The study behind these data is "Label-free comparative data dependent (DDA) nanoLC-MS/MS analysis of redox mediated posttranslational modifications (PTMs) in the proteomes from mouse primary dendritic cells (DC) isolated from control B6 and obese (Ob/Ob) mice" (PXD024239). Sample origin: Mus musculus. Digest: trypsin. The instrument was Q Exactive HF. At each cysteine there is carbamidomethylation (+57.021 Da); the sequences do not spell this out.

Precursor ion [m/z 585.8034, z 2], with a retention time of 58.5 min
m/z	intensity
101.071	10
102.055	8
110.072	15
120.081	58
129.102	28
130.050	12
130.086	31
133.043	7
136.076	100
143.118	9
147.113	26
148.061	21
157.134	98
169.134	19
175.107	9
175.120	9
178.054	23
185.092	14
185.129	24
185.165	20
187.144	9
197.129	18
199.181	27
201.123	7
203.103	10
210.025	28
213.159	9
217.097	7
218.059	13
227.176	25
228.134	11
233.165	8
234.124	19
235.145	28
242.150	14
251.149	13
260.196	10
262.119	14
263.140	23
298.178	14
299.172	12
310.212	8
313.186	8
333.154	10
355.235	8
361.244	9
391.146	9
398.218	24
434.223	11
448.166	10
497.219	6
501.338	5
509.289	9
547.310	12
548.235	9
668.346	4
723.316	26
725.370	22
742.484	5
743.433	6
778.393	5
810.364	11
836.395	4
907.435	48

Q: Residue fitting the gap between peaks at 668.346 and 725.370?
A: The observed gap, 57.024, agrees with the residue mass of glycine (G), 57.021.

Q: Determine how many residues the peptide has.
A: Residue count: 10.

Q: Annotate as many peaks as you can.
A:
147.113	y1 +K
260.196	y2 +I
361.244	y3 +T
668.346	y5 +CF
725.370	y6 +G
185.129	b2 +AI
299.172	b3 +N
810.364	b7
129.102	y1-H2O
130.086	y1-NH3
157.134	a2
120.081	immonium F
133.043	immonium C(cam)

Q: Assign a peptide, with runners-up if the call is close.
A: {"AINFGCFTIK": "very high"}

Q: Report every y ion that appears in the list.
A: y1, y2, y3, y5 and y6.

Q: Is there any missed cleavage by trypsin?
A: No missed cleavages.